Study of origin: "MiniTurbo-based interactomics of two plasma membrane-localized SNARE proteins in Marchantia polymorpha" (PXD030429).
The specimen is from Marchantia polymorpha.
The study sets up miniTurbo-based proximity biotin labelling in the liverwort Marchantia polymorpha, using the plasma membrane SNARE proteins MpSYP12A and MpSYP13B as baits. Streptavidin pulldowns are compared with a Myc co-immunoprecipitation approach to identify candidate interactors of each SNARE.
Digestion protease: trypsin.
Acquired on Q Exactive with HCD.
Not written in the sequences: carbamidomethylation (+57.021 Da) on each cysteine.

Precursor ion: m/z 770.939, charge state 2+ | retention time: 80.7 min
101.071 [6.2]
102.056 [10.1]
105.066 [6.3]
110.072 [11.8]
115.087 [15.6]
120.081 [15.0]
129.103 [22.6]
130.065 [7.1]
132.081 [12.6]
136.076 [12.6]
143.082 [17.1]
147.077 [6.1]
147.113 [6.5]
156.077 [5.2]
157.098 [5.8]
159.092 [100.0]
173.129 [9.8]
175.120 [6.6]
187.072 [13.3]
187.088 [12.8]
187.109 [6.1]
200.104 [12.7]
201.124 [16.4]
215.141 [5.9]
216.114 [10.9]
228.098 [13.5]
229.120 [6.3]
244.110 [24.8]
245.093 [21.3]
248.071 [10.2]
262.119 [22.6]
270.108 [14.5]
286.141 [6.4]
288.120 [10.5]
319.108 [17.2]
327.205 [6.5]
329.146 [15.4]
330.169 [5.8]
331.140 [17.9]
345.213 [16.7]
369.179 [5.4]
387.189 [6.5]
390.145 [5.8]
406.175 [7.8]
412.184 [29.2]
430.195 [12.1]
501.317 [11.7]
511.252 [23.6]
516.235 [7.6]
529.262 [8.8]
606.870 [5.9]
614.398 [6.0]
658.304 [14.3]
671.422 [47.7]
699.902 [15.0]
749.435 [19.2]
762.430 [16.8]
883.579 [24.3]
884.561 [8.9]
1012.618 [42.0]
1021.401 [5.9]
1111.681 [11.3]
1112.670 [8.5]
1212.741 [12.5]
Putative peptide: [Carbamyl]-VGETVELVGLRPTK [good, 90%]
Molecular formula: C67H117N19O22
Calculated monoisotopic mass: 1539.8621 Da
Backbone bonds with an ion: 11 of 13
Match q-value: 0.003
Fragment ions: 147.113 y1 | 345.213 y3 | 501.317 y4 | 614.398 y5 | 671.422 y6 | 883.579 y8 | 1012.618 y9 | 1111.681 y10 | 1212.741 y11 | 606.870 y11++ | 699.902 y13++ | 143.082 b1 | 200.104 b2 | 329.146 b3 | 430.195 b4 | 529.262 b5 | 658.304 b6 | 129.103 y1-H2O | 327.205 y3-H2O | 412.184 b4-H2O | 511.252 b5-H2O | 115.087 a1 | 762.430 p-NH3++ | 157.098 internal VG | 173.129 internal TV-CO | 187.072 internal GE | 201.124 internal TV | 229.120 internal VE | 270.108 internal GET-H2O | 288.120 internal GET | 330.169 internal ETV | 387.189 internal GETV | 102.056 imm. E